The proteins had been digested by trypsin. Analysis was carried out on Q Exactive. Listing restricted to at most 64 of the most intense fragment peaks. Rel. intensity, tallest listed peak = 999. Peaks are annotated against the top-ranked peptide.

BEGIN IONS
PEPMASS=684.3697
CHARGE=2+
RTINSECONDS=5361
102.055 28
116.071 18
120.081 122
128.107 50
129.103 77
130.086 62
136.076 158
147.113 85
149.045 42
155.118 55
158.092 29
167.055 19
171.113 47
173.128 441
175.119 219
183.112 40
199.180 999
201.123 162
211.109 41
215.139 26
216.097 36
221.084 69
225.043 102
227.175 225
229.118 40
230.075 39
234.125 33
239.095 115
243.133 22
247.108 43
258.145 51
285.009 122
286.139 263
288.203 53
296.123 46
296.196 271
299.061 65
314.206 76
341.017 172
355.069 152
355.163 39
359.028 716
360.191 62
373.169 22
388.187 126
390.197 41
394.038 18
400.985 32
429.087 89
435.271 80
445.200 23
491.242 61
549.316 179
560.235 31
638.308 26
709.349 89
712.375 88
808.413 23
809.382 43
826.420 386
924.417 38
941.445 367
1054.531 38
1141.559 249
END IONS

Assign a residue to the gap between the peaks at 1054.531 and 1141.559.
The step is 87.028; serine (S) has residue mass 87.032 and matches it.

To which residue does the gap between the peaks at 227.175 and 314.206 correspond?
Subtraction gives 87.031, which matches the residue mass of serine (S) (87.032).

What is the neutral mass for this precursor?
Take the m/z, subtract 1.00728, multiply what remains by 2, and you get 1366.725 Da.

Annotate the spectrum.
199.18 a2, 173.13 int(LS-CO), 826.42 y6, 941.45 y7, 296.20 b3-H2O, 1141.56 y9, 227.18 b2, 175.12 y1, 549.32 y4, 201.12 int(LS), 136.08 Y immonium, 120.08 F immonium, 712.38 y5, 435.27 y3, 314.21 b3, 288.20 y2, 229.12 int(ID), 183.11 int(LS-H2O), 230.08 int(DN), 924.42 y7-NH3, 1054.53 y8, 158.09 y1-NH3

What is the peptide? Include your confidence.
LLSIDNYNFIR
How sure: 99%
Other candidates: none